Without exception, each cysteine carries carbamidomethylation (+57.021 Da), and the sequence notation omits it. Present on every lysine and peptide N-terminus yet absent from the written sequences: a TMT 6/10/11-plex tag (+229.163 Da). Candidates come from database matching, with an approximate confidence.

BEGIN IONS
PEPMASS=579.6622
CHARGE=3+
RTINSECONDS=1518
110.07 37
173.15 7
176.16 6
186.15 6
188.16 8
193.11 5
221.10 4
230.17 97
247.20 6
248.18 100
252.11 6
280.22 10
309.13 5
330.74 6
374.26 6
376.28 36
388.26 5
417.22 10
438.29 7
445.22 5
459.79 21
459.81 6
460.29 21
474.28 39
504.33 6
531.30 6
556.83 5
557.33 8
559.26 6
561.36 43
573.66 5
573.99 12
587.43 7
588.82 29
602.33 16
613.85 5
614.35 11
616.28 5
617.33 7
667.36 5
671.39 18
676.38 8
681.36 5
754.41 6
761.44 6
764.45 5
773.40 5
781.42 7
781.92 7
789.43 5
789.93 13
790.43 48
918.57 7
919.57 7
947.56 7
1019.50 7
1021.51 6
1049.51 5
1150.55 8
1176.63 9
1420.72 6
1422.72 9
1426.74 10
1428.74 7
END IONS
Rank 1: KTSGDNDGQK (0.99)
Theoretical neutral mass: 1735.9673 Da
Precursor mass error: -1.5 ppm
Share of listed intensity explained: 45%
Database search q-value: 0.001
Specificity: one end was not made by the enzyme
Identified fragments: whole tag 230.17, y1 376.28, b3++ 388.26, b5++ 474.28, y2 504.33, b6++ 531.30, y3 561.36, prec-H2O+++ 573.66, prec-NH3+++ 573.99, b1 587.43, b7++ 588.82, b8++ 617.33, y4 676.38, b9++ 681.36, y5-NH3 773.40, y5 790.43, b5 947.56, y8 1049.51, y9 1150.55, b7 1176.63

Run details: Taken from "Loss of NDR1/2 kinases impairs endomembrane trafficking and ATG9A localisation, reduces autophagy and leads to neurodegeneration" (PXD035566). The sample was obtained from Mus musculus. Sample details: strain: C57BL/6J background; material: hippocampus; time: postnatal day 20; extract: total proteome (phospho-enrichment flow-through), high-pH reversed-phase fraction; tmt mix: 5 control and 5 Ndr1/2 double knockout hippocampi; fraction: high-pH fraction 4. Peptides were produced with trypsin as the protease. Spectra were recorded on Orbitrap Eclipse using HCD fragmentation.